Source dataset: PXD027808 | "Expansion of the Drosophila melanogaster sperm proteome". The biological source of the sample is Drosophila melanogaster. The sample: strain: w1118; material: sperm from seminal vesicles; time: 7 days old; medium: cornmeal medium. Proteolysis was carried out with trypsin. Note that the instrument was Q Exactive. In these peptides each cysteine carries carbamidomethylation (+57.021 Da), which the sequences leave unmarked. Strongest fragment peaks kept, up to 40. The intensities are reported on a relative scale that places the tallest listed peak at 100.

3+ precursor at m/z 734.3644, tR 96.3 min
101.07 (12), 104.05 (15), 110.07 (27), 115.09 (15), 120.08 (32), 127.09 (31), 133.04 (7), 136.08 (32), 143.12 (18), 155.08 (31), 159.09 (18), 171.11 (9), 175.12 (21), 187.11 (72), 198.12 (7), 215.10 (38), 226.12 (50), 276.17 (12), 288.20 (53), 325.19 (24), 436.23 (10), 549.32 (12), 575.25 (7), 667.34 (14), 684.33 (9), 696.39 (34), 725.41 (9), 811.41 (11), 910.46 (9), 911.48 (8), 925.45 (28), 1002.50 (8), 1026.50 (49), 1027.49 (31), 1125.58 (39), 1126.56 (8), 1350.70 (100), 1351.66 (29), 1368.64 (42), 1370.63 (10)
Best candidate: DVMSAALYPQVTNDFLNFR (prob. 0.99)
Elemental formula: C99H149N25O30S | Calculated monoisotopic mass: 2200.0623 Da | Backbone bonds with an ion: 11 of 18 | Measured neutral mass: 2200.071 Da | Order not shown by the fragments: D1-V2, M3-A6, L7-Y8, P9-Q10, N17-F18
Fragment ions: 101.07 -> Q immonium, 104.05 -> M immonium, 120.08 -> F immonium, 136.08 -> Y immonium, 175.12 -> y1, 187.11 -> a2, 198.12 -> int. PQ-CO, 215.10 -> b2, 226.12 -> int. PQ, 325.19 -> int. PQV, 436.23 -> y3, 549.32 -> y4, 575.25 -> b6, 667.34 -> y11-NH3²⁺, 696.39 -> y5, 811.41 -> y6, 925.45 -> y7, 1026.50 -> y8, 1125.58 -> y9, 1350.70 -> y11